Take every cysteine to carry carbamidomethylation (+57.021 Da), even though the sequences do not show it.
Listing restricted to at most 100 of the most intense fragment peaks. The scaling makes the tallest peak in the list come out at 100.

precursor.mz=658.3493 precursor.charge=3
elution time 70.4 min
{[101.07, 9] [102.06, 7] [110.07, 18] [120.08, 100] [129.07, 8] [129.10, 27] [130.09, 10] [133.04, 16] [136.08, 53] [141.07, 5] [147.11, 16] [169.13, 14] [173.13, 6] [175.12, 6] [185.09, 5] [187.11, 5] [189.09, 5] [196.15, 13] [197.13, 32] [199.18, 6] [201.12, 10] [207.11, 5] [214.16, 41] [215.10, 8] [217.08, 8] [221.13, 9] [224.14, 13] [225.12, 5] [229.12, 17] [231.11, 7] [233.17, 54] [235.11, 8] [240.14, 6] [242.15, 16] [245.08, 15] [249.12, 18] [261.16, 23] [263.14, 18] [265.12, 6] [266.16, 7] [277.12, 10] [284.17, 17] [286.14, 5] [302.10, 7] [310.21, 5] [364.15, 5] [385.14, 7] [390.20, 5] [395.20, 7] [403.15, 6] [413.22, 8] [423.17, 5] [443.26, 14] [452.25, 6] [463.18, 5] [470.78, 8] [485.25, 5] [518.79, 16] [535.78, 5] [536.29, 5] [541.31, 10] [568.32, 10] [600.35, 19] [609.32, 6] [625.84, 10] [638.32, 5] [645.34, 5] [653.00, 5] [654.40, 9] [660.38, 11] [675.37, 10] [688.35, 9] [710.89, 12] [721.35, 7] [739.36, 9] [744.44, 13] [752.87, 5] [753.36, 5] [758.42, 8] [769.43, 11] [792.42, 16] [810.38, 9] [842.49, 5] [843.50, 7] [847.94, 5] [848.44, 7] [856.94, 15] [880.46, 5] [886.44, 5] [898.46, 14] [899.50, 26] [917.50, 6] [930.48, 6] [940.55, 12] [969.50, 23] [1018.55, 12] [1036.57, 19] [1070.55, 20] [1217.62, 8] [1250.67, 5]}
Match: LFEYAVDVHGNKPALGSR
Posterior probability: 99%
Modifications: none
Molecular formula: C89H137N25O26
Theoretical neutral mass: 1972.0167 Da
Precursor error: +4.8 ppm
Matched intensity: 38%
Cleavages seen: 12 of 17
Species: Candida albicans
Precursor neutral mass: 1972.026 Da
Labelled peaks: 102.06 (immonium E), 110.07 (immonium H), 120.08 (immonium F), 136.08 (immonium Y), 175.12 (y1), 233.17 (a2), 261.16 (b2), 286.14 (int(AVD)), 364.15 (int(EYA)), 390.20 (b3), 518.79 (y10(2+)), 568.32 (y11(2+)), 600.35 (y6), 625.84 (y12(2+)), 675.37 (y13(2+)), 710.89 (y14(2+)), 792.42 (y15(2+)), 842.49 (y8), 847.94 (b16-NH3(2+)), 848.44 (y16-NH3(2+)), 856.94 (y16(2+)), 899.50 (y9), 930.48 (y17(2+)), 1036.57 (y10), 1250.67 (y12)
Probably co-isolated: QLIDEGTFTAEDIKEHK (3+, m/z 658.67): 147.11 (y1), 242.15 (b2), 284.17 (y2), 413.22 (y3), 541.31 (y4), 654.40 (y5), 769.43 (y6), 898.46 (y7), 969.50 (y8), 1070.55 (y9), 1217.62 (y10)

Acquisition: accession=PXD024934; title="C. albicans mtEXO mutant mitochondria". The sample was taken from Candida albicans. Peptides were generated by digestion with trypsin. The instrument in this experiment was LTQ Orbitrap Elite; ions were fragmented by HCD.